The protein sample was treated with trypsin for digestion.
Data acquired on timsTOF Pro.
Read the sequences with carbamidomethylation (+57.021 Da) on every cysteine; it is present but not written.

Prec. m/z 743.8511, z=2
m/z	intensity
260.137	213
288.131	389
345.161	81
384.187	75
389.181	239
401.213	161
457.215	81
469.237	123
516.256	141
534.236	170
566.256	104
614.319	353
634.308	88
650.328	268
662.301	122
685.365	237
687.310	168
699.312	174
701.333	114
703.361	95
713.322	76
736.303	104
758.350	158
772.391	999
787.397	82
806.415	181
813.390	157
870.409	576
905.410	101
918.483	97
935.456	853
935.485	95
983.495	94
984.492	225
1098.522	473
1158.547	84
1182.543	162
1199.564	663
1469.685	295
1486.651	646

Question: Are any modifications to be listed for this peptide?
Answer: No, there is none to report.

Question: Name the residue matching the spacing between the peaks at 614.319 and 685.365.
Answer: Peak-to-peak difference 71.046; matches alanine (A), residue mass 71.037.

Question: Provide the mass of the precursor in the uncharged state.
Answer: Applying (m/z − 1.00728) × 2 yields 1485.688 Da.

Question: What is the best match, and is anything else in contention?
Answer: TWTYYSAVNPER, 0.99

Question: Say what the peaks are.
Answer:
ion	m/z
a2+	260.137
b2+	288.131
y3-NH3+	384.187
b3+	389.181
y3+	401.213
b4-H2O+	534.236
y5+	614.319
y6+	685.365
y7+	772.391
y8+	935.456
y9+	1098.522
y10-NH3+	1182.543
y10+	1199.564

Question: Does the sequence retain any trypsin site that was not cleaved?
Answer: There are none.

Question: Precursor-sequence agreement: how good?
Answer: The calculated m/z comes out at 743.8517, for an error of -0.8 ppm.

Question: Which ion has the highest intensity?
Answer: At m/z 772.391 the ion is y7+, which denotes the last 7 residues (SAVNPER), charge 1+.

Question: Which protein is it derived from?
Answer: ferroxidase (LOC113108424, A0A6P6Q2S3, Carassius auratus), residues 1620 to 1631 (other genes whose proteins hold it: 36).